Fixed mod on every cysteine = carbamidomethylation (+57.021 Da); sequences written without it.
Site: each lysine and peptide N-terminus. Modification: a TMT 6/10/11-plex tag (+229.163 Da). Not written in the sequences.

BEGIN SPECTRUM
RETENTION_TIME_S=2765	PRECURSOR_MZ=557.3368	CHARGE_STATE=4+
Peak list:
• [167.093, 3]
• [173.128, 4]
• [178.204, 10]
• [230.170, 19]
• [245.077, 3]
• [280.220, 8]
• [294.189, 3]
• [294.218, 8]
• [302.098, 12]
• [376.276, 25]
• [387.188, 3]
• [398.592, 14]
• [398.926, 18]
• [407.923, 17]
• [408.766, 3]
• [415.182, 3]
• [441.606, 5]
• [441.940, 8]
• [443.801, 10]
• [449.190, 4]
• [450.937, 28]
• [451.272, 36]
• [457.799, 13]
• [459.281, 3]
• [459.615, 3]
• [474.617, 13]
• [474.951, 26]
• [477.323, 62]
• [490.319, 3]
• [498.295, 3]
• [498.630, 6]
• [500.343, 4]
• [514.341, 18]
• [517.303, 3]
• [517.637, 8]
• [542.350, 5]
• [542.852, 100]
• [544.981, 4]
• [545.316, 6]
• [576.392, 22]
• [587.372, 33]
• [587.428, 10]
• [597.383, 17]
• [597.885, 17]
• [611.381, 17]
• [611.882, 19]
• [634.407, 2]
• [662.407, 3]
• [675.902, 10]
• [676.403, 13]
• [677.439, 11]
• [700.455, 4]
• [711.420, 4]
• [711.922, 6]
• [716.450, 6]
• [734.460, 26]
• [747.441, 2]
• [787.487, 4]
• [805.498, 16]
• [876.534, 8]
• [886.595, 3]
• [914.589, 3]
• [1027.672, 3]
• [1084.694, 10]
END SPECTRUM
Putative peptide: KPMVLGHEAAGTVTK - very high
Mods: only the fixed ones
Calculated mass: 2225.3174 Da
Mass error: +0.3 ppm
Explained intensity: 68%
Cleavages seen: 12 of 14
Protein match: Sorbitol dehydrogenase (Sord, Q64442)
Location: 64-78
Precursor neutral mass: 2225.318 Da
Residues the ladder does not order: P2-V4
Annotation: 230.170 [cleaved tag] | 294.218 [b1++] | 376.276 [y1] | 407.923 [b7+++] | 450.937 [b8+++] | 451.272 [b8+++ isotope] | 457.799 [b4++] | 474.617 [b9+++] | 477.323 [y2] | 498.295 [b10+++] | 514.341 [b5++] | 517.303 [b11+++] | 542.852 [b6++] | 576.392 [y3] | 587.428 [b1] | 611.381 [b7++] | 611.882 [b7++ isotope] | 675.902 [b8++] | 676.403 [b8++ isotope] | 677.439 [y4] | 711.420 [b9++] | 711.922 [b9++ isotope] | 716.450 [y5-H2O] | 734.460 [y5] | 787.487 [y6-H2O] | 805.498 [y6] | 876.534 [y7] | 886.595 [a4] | 914.589 [b4] | 1027.672 [b5] | 1084.694 [b6]

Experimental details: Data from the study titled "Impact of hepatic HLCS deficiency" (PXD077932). The sample was sourced from Mus musculus. Experimental condition: run type: fraction series; material: liver; genotype: Hlcs floxed; time: 24 h fasted; tmt mix: eGFP-injected control and iCre-injected Hlcs liver knockout; fraction: 12. The peptides result from digestion with trypsin. Note that the data were acquired on Orbitrap Fusion Lumos with HCD fragmentation.